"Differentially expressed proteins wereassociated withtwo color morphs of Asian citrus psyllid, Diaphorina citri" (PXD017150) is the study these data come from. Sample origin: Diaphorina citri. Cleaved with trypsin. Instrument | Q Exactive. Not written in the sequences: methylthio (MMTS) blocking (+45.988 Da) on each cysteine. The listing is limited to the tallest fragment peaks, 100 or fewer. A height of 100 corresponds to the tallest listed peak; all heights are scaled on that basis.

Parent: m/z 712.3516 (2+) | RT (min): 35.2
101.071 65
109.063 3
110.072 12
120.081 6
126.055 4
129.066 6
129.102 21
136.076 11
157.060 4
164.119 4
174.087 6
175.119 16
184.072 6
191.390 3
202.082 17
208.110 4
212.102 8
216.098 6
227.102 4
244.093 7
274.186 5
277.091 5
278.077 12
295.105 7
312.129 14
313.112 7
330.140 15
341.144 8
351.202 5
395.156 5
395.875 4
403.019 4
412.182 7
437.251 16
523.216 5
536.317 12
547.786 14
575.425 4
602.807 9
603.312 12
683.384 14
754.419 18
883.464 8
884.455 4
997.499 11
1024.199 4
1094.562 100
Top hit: NSQPNEAFVYVR
Est. probability: 0.99
Mods: none
Calculated monoisotopic mass: 1422.6892 Da
Bonds covered: 10 of 11
Organism: Diaphorina citri
Order not shown by the fragments: N1-S2
Peak annotations: 101.071 -> imm Q, 120.081 -> imm F, 136.076 -> imm Y, 174.087 -> a2, 175.119 -> y1, 184.072 -> b2-H2O, 202.082 -> b2, 212.102 -> int(PN), 216.098 -> int(SQ), 244.093 -> int(NE), 274.186 -> y2, 312.129 -> b3-H2O, 313.112 -> b3-NH3, 330.140 -> b3, 341.144 -> int(PNE), 412.182 -> int(PNEA), 437.251 -> y3, 536.317 -> y4, 547.786 -> y9++, 602.807 -> y10-H2O++, 603.312 -> y10-H2O++ isotope, 683.384 -> y5, 754.419 -> y6, 883.464 -> y7, 997.499 -> y8, 1094.562 -> y9